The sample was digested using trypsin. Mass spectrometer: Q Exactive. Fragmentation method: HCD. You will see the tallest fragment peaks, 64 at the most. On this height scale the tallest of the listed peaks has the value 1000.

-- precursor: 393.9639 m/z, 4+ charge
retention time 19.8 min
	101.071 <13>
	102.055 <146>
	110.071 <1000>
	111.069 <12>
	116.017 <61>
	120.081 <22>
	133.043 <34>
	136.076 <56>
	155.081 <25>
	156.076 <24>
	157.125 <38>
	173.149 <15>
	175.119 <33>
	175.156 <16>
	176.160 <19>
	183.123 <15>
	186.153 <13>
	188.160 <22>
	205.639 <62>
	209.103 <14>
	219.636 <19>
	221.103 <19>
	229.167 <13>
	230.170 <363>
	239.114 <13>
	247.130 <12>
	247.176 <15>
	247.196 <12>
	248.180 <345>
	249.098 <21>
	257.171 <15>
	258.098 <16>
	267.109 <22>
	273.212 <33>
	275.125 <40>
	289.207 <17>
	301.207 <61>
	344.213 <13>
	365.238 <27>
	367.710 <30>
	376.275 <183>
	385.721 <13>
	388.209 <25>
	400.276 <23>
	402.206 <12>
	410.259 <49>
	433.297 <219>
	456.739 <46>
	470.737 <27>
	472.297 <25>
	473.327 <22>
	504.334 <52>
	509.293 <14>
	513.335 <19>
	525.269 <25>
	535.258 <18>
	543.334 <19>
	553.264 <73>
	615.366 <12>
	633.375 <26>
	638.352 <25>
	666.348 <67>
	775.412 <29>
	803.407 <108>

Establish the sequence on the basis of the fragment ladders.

The precursor, m/z 393.9639 with charge state 4+, has neutral mass 1571.826 Da.

Beginning at water plus a proton (19.018), read the y ions from the C-terminus:
y1 376.275: +357.257 = K(+229.16)
y2 433.297: +57.022 = G
y3 504.334: +71.037 = A
y4 633.375: +129.041 = E
From: last y ion; to: whole peptide (MH+); difference: 939.46 = an unresolved gap

b series, read from the N-terminus, starting from a proton (1.007):
b2 553.264: +552.257 = a gap (could be C(+57.02) + Y, after taking off the terminal +229.16, in either order)
b3 666.348: +113.084 = L/I
b4 803.407: +137.059 = H

Joining the ladders at b 803.407 and y 633.375: 137.06 = H

The steps fix [552.257]LHHEAGK(tmt), where a mass stands for residues that they leave open. Leu and Ile weigh the same, so both are written L.

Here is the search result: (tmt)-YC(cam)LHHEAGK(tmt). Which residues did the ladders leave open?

The gap of 552.257 is (tmt)-YC(cam), calculated 552.257.
Calculated mass 1571.828 Da; observed 1571.826 Da.

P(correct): 99%
Fragment matches: 110.071: imm. H | 230.170: intact tag | 433.297: y2 | 376.275: y1 | 102.055: imm. E | 803.407: b4 | 553.264: b2 | 666.348: b3 | 136.076: imm. Y | 504.334: y3 | 275.125: internal HH | 133.043: imm. C(cam) | 775.412: a4 | 470.737: b5(2+) | 365.238: a1 | 633.375: y4 | 388.209: internal LHH | 638.352: a3 | 525.269: a2 | 267.109: internal HE | 249.098: internal HE-18 | 535.258: b6(2+) | 385.721: y5(2+) | 239.114: internal HE-28 | 247.130: internal HH-28 | 402.206: b4(2+) | 615.366: y4-18